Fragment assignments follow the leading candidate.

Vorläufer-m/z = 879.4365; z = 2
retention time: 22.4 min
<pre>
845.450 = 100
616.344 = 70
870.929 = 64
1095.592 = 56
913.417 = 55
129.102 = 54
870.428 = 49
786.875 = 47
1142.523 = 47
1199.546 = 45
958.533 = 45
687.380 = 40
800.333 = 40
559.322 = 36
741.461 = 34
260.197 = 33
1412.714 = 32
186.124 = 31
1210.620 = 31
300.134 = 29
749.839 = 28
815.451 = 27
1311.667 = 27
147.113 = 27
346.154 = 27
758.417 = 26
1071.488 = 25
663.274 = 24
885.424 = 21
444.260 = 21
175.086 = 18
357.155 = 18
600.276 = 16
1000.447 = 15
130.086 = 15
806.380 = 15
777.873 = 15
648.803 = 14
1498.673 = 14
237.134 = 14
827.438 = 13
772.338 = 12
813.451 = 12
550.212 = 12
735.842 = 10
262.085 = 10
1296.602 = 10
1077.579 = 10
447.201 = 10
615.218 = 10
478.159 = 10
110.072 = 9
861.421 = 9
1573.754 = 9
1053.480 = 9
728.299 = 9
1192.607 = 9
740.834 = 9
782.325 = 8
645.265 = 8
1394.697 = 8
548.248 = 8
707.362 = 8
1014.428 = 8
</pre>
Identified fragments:
147.11 → y_1 +K
260.20 → y_2 +L
559.32 → y_4 +PW[Oxidation]
616.34 → y_5 +G
687.38 → y_6 +A
758.42 → y_7 +A
845.45 → y_8 +S
958.53 → y_9 +I
1095.59 → y_10 +H
1210.62 → y_11 +D
1311.67 → y_12 +T
1412.71 → y_13 +T
786.88 → y_14^2+ +C[Carbamidomethyl]
186.12 → b_2 +GK
346.15 → b_3 +C[Carbamidomethyl]
447.20 → b_4 +T
548.25 → b_5 +T
663.27 → b_6 +D
800.33 → b_7 +H
913.42 → b_8 +I
1000.45 → b_9 +S
1071.49 → b_10 +A
1142.52 → b_11 +A
1199.55 → b_12 +G
600.28 → b_12^2+
1296.60 → b_13 +P
648.80 → b_13^2+
1498.67 → b_14 +W[Oxidation]
749.84 → b_14^2+
806.38 → b_15^2+ +L
129.10 → y_1-18
130.09 → y_1-17
444.26 → y_3-18
827.44 → y_8-18
1077.58 → y_10-18
1192.61 → y_11-18
1394.70 → y_13-18
777.87 → y_14-18^2+
645.27 → b_6-18
782.33 → b_7-18
1053.48 → b_10-18
740.83 → b_14-18^2+
772.34 → a_7
885.42 → a_8
870.43 → parent-18^2+
262.09 → internal C[Carbamidomethyl]T
300.13 → internal PW[Oxidation]
357.16 → internal GPW[Oxidation]
478.16 → internal C[Carbamidomethyl]TTD
110.07 → immonium H
870.93 → parent-18^2+ M+1
Shortlist:
* GKC[Carbamidomethyl]TTDHISAAGPW[Oxidation]LK, 90%
Monoisotopic mass: 1756.8567 Da; Precursor mass error: +1.0 ppm; Explained intensity: 89%; Backbone bonds with an ion: 14 of 15; Precursor neutral mass: 1756.858 Da; Order taken from the database: G1-K2

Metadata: The origin of the sample is Homo sapiens. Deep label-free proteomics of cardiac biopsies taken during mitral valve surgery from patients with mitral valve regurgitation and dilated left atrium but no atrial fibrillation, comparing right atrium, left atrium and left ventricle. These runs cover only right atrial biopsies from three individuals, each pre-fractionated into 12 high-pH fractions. Experimental condition: material: right atrium biopsy; clinical group: mitral valve regurgitation; fraction: 2. The digest was prepared with trypsin. Measured on Q Exactive (HCD).